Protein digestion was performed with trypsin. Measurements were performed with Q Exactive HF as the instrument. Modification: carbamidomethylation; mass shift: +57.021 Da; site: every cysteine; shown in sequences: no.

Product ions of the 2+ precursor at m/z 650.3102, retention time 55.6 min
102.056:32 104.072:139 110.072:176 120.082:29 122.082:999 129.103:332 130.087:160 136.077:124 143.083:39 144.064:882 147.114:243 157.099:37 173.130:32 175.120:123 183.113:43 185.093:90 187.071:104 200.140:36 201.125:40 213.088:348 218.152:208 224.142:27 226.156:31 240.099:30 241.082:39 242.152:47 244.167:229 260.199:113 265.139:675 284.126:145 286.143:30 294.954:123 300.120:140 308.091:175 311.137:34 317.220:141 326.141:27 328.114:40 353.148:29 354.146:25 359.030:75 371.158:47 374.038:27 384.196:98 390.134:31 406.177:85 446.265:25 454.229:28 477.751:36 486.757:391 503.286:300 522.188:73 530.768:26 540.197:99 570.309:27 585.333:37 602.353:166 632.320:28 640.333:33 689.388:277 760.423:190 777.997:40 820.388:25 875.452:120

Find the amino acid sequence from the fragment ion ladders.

In neutral form, the 2+ precursor at m/z 650.3102 has a mass of 1298.606 Da.

y ions in order from the C-terminus, measured from water plus a proton (19.018):
y1 147.114: +128.096 = K
y2 218.152: +71.038 = A
y3 317.220: +99.068 = V
y4 446.265: +129.045 = E
y5 503.286: +57.021 = G
y6 602.353: +99.067 = V
y7 689.388: +87.035 = S
y8 760.423: +71.035 = A
y9 875.452: +115.029 = D
Subtracting the last y ion from MH+: 424.16 = unidentified residues

b ladder, read from the N-terminal end, beginning with a proton (1.007):
b(n) 241.082: +240.075 = unidentified residues
b(n) 328.114: +87.032 = S
b(n) 540.197: +212.083 = perhaps D + P (order unknown)

Across the two ladders, b 328.114 to the complement of y 875.452: 97.05 = P

Putting the steps together: [240.075 Da]SPDASVGEVAK. This is not a full sequence.

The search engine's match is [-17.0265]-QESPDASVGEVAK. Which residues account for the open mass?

The gap of 240.075 is [-17.0265]-QE, calculated 240.075.
Whole peptide: calculated 1298.599 Da, measured 1298.606.

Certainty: secure
Fragment ions:
imm E	102.056
y1-H2O	129.103
y1-NH3	130.087
y1	147.114
y2-H2O	200.140
y2-NH3	201.125
a2	213.088
y2	218.152
b2	241.082
int PDA	284.126
int VGE	286.143
a3	300.120
y3	317.220
b3	328.114
int SPDA	371.158
y4	446.265
y10-H2O++	477.751
y10++	486.757
y5	503.286
b5-H2O	522.188
b5	540.197
y6-NH3	585.333
y6	602.353
y7	689.388
y8	760.423
y9	875.452